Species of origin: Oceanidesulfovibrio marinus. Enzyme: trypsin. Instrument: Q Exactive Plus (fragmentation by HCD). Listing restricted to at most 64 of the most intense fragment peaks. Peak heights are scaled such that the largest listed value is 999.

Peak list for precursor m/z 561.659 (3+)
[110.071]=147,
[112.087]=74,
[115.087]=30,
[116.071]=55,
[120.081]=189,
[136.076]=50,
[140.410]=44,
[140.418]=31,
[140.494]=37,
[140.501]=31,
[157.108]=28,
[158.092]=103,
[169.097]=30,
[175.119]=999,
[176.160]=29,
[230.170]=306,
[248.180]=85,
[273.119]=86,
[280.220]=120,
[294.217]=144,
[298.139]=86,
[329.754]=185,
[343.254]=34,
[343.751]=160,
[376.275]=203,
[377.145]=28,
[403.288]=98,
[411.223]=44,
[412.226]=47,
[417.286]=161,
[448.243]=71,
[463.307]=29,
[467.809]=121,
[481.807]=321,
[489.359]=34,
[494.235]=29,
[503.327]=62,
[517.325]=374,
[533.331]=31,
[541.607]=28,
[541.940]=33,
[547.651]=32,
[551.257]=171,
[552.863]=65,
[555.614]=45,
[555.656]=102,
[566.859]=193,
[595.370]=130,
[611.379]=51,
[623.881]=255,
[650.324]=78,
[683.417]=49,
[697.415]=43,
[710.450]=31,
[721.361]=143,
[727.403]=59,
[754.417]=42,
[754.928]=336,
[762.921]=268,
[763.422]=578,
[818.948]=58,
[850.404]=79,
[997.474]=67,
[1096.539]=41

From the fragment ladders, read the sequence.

With m/z 561.659 and charge 3+, the precursor has a neutral mass of 1681.955 Da.

y series, read from the C-terminus, beginning at water plus a proton (19.018):
y1 175.119: +156.101 = R
y? 494.235: +319.116 = residues left unassigned
y? 551.257: +57.022 = G
y? 650.324: +99.067 = V
y? 721.361: +71.037 = A
y? 850.404: +129.043 = E
y? 997.474: +147.070 = F
y? 1096.539: +99.065 = V
The last y ion falls 586.42 short of MH+, which corresponds to K(+229.16) with the terminal +229.16

What the steps support is (tmt)-K(tmt)VFEAVG(319.116 Da)R; they leave the rest open.

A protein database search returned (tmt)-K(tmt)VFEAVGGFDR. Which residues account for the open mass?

The gap of 319.116 is GFD, calculated 319.117.
Calculated mass 1681.956 Da; observed 1681.955 Da.

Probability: 99%
Interpreted peaks:
m/z 112.087: immonium R-NH3
m/z 120.081: immonium F
m/z 157.108: y1-H2O
m/z 158.092: y1-NH3
m/z 175.119: y1
m/z 230.170: tag ion
m/z 273.119: y2-NH3
m/z 294.217: b1++
m/z 343.751: b2++
m/z 377.145: int GGFD
m/z 417.286: b3++
m/z 481.807: b4++
m/z 494.235: y4
m/z 517.325: b5++
m/z 551.257: y5
m/z 555.656: precursor-H2O+++
m/z 566.859: b6++
m/z 595.370: b7++
m/z 623.881: b8++
m/z 650.324: y6
m/z 697.415: b9++
m/z 721.361: y7
m/z 754.928: b10++
m/z 850.404: y8
m/z 997.474: y9
m/z 1096.539: y10